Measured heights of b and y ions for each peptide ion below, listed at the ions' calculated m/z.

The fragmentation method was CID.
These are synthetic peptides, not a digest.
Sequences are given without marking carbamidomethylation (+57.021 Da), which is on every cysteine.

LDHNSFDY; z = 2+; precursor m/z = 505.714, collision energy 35
[182.08,42] y1
[297.11,33] y2
[366.18,3] b3
[415.18,45] b7++
[444.18,4] y3
[480.22,4] b4
[567.25,6] b5
[645.25,2] y5
[714.32,42] b6
[782.31,1] y6
[829.35,100] b7

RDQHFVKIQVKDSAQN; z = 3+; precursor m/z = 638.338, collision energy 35
[200.60,3] b3++
[261.12,6] y2
[269.13,5] b4++
[272.14,9] b2
[332.16,3] y3
[342.66,17] b5++
[381.19,3] y7++
[392.20,12] b6++
[400.19,5] b3
[419.19,2] y4
[445.22,3] y8++
[456.25,15] b7++
[501.76,3] y9++
[512.79,35] b8++
[534.22,5] y5
[537.25,26] b4
[565.81,27] y10++
[576.82,36] b9++
[615.35,36] y11++
[626.35,100] b10++
[662.31,15] y6
[684.32,12] b5
[688.88,6] y12++
[690.40,11] b11++
[747.91,20] b12++
[757.41,5] y13++
[761.38,21] y7
[783.39,42] b6
[791.43,12] b13++
[821.44,9] y14++
[826.95,26] b14++
[889.44,21] y8
[890.98,55] b15++
[911.48,11] b7
[1002.52,18] y9
[1024.57,3] b8
[1130.62,6] y10

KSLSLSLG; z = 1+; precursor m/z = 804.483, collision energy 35
[276.16,2] y3
[329.22,4] b3
[389.24,1] y4
[416.25,6] b4
[476.27,6] y5
[529.33,37] b5
[589.36,3] y6
[616.37,27] b6
[676.39,10] y7
[729.45,100] b7

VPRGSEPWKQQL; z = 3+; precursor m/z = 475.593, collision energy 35
[197.13,2] b2
[260.16,2] y2
[313.67,26] b6++
[353.23,2] b3
[362.19,13] b7++
[388.22,1] y3
[400.23,57] y6++
[410.25,2] b4
[455.23,31] b8++
[516.31,9] y4
[519.28,5] b9++
[583.31,14] b10++
[614.83,1] y10++
[626.33,58] b6
[647.34,100] b11++
[663.35,7] y11++
[702.39,4] y5
[723.38,1] b7
[799.45,6] y6